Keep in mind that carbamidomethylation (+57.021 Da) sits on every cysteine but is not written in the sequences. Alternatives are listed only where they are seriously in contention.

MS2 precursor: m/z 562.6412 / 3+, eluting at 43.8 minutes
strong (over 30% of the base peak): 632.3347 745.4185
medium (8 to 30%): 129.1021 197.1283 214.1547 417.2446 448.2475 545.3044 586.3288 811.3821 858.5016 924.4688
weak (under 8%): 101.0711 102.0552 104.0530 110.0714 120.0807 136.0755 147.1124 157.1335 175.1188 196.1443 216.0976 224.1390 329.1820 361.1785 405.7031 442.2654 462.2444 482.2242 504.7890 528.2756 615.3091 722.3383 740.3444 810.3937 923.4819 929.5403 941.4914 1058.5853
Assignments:
* 632.3347 = y5+
* 745.4185 = y6+
* 545.3044 = y4+
* 811.3821 = b7-NH3+
* 417.2446 = y3+
* 924.4688 = b8-NH3+
* 214.1547 = a2+
* 858.5016 = y7+
* 175.1188 = y1+
* 442.2654 = internal KEAL
* 923.4819 = b8-H2O+
* 929.5403 = y8+
* 740.3444 = b6-NH3+
* 216.0976 = internal SQ
* 224.1390 = b2-H2O+
* 102.0552 = imm(E)
* 482.2242 = b4-H2O+
* 810.3937 = b7-H2O+
* 1058.5853 = y9+
* 101.0711 = a1+
* 462.2444 = b8-H2O++
* 615.3091 = y5-NH3+
* 329.1820 = internal KEA
* 528.2756 = y4-NH3+
* 941.4914 = b8+
* 405.7031 = b7-H2O++
Peptide matches:
1. QLEEKEALISQLT(fo)R (0.90)
Elemental formula: C72H124N20O26 | Theoretical neutral mass: 1684.8996 Da | Intensity explained: 76% | Bonds covered: 8 of 13

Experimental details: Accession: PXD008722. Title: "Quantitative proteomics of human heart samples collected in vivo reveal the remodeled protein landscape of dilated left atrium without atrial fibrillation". Species of origin: Homo sapiens. Proteolysis was carried out with trypsin. Acquisition: HCD on Q Exactive.